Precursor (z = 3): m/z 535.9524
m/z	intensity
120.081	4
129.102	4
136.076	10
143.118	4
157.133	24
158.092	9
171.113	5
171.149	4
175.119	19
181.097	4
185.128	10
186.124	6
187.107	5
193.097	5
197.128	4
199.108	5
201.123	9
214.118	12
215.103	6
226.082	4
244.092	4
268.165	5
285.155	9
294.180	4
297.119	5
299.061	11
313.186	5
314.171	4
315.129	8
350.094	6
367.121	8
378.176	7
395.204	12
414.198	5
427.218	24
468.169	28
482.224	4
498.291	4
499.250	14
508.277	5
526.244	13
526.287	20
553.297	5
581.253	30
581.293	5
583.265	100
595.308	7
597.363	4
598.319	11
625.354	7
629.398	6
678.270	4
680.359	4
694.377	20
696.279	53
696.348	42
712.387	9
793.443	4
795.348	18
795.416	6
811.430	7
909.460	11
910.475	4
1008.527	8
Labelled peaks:
175.12  y1 +R
395.20  y3 +GY
526.24  y4 +M
583.27  y5 +G
696.35  y6 +L
795.42  y7 +V
909.46  y8 +N
1008.53  y9 +V
185.13  b2 +AI
314.17  b3 +E
499.25  b5 +NA
598.32  b6 +V
811.43  b8 +VN
158.09  y1-NH3
378.18  y3-NH3
482.22  b5-NH3
581.29  b6-NH3
680.36  b7-NH3
157.13  a2
143.12  int. AV-CO
171.11  int. AV
186.12  int. VN-CO
214.12  int. VN
226.08  int. EN-H2O
244.09  int. EN
285.16  int. NAV
297.12  int. ENA-H2O
313.19  int. VVN
315.13  int. ENA
414.20  int. ENAV
136.08  imm(Y)
Matches:
* AIENAVVNVLGMGYR, probability 99%
PTMs: none; Molecular formula: C70H116N20O21S; Theoretical neutral mass: 1604.8345 Da; Backbone bonds with an ion: 11 of 14; From protein: 3-isopropylmalate dehydrogenase (leuB, A3DHI2); Residues: 319-333; Measured neutral mass: 1604.835 Da; Stretches of unproven order: A1-I2, N4-A5, G13-Y14

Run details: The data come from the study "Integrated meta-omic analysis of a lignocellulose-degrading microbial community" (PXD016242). Conditions of this sample: organism: SEM1b microbial consortium (Ruminiclostridium thermocellum, Coprothermobacter proteolyticus, Methanothermobacter thermautotrophicus and others); material: cells from culture; medium: spruce cellulose medium; time: 13 h. Enzyme used for proteolysis: trypsin. Fragment spectra were generated by HCD and measured on Q Exactive.